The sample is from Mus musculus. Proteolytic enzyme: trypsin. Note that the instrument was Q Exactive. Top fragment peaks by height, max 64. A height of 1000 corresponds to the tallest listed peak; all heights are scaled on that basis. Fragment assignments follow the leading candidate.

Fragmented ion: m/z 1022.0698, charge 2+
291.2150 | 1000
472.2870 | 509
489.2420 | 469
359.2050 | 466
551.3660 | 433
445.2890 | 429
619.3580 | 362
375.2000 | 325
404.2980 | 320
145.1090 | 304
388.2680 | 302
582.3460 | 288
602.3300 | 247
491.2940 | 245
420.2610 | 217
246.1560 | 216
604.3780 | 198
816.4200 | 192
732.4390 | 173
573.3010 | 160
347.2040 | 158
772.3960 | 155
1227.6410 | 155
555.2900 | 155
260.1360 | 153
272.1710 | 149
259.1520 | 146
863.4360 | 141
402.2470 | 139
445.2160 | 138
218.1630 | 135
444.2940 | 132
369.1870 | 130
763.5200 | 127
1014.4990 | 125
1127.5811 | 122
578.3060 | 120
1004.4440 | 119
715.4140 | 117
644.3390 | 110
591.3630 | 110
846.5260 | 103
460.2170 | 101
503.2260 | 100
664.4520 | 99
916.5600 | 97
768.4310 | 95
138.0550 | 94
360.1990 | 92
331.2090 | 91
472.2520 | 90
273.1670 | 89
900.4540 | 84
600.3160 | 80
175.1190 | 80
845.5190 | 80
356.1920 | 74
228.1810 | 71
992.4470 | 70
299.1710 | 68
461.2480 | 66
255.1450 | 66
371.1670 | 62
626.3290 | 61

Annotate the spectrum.
mz,ion
145.1090,tag ion
218.1630,a1
246.1560,b1
291.2150,y1
299.1710,int NLA
347.2040,a2
356.1920,int QNL
371.1670,int QQN
375.2000,b2
402.2470,y2-H2O
420.2610,y2
472.2520,b3
491.2940,y3
555.2900,b4-H2O
573.3010,b4
604.3780,y4
626.3290,b5-H2O
644.3390,b5
715.4140,y5-NH3
732.4390,y5
772.3960,b6
845.5190,y6
900.4540,b7
916.5600,y7
1014.4990,b8
1127.5811,b9

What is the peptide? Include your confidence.
(itraq4)-TEPTAQQNLALQLAEK(itraq4), probability 0.99